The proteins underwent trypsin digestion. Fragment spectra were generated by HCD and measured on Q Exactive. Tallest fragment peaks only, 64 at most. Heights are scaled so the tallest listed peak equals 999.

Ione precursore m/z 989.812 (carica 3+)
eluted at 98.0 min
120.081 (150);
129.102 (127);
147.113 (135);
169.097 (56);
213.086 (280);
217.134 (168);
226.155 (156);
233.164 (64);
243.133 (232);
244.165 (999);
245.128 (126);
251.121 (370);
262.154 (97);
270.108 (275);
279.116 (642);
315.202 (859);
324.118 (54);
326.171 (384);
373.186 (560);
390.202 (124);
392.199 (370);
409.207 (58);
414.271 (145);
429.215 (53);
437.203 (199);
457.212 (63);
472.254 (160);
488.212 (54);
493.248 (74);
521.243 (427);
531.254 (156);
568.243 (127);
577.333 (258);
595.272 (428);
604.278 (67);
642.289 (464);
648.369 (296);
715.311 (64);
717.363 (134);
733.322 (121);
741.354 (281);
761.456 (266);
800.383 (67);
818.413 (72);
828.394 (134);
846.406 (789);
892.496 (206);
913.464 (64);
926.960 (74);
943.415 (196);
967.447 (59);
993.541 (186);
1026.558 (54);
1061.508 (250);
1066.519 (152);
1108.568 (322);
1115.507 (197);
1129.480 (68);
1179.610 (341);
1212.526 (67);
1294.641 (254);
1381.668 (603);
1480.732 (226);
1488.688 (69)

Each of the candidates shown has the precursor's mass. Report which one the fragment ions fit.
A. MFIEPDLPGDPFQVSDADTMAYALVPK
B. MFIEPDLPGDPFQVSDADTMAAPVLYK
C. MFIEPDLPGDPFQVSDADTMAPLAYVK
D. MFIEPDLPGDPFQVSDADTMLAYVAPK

(D)
Matched b and y fragment ions: 18 for A, 17 for B, 17 for C and 22 for D.

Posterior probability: 0.99
Fragment assignments: y1 147.113 | y2 244.165 | y3 315.202 | y4 414.271 | y5 577.333 | y6 648.369 | y7 761.456 | y8 892.496 | y9 993.541 | y10 1108.568 | y11 1179.610 | y12 1294.641 | y13 1381.668 | y14 1480.732 | y17²⁺ 926.960 | y20²⁺ 1061.508 | b2 279.116 | b3 392.199 | b4 521.243 | b6 733.322 | b7 846.406 | b10 1115.507 | y1-H2O 129.102 | y2-H2O 226.155 | b6-H2O 715.311 | b7-H2O 828.394 | a2 251.121 | a4 493.248 | a7 818.413 | AP internal 169.097 | PD internal 213.086 | PF-CO internal 217.134 | IE internal 243.133 | PF internal 245.128 | PGD internal 270.108 | PDL internal 326.171 | PFQ internal 373.186 | FIE internal 390.202 | PFQV internal 472.254 | DPFQ internal 488.212 | PDLPGD internal 595.272 | PGDPFQ internal 642.289 | F immonium 120.081